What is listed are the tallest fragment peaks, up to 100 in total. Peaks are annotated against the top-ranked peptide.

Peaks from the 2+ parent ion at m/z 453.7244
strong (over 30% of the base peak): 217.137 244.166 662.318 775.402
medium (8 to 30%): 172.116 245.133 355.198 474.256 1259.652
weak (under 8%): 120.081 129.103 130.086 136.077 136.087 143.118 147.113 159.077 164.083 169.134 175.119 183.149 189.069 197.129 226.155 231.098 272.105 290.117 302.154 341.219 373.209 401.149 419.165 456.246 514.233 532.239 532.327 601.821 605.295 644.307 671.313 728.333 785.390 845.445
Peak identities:
129.103	y1-H2O+
130.086	y1-NH3+
147.113	y1+
189.069	int(GM)
217.137	a2+
226.155	y2-H2O+
231.098	int(TE)
244.166	y2+
245.133	b2+
272.105	int(GMT-H2O)
290.117	int(GMT)
302.154	b3+
355.198	y3-H2O+
373.209	y3+
456.246	y4-H2O+
474.256	y4+
605.295	y5+
644.307	y6-H2O+
662.318	y6+
775.402	y7+
Match: MLGMTEPK, 65%; MIGMTEPK, 35%

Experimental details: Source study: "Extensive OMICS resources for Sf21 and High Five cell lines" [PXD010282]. The study's record names Spodoptera frugiperda and Trichoplusia ni. Recorded for this sample: strain: High Five; material: cells; extract: tryptic peptides, high pH reversed-phase prefractionated; method: MaxQuant Andromeda peak list, HCD FTMS. The peptides result from digestion with trypsin. Multiply charged fragments may be listed at their singly charged m/z, since the data were charge-deconvoluted.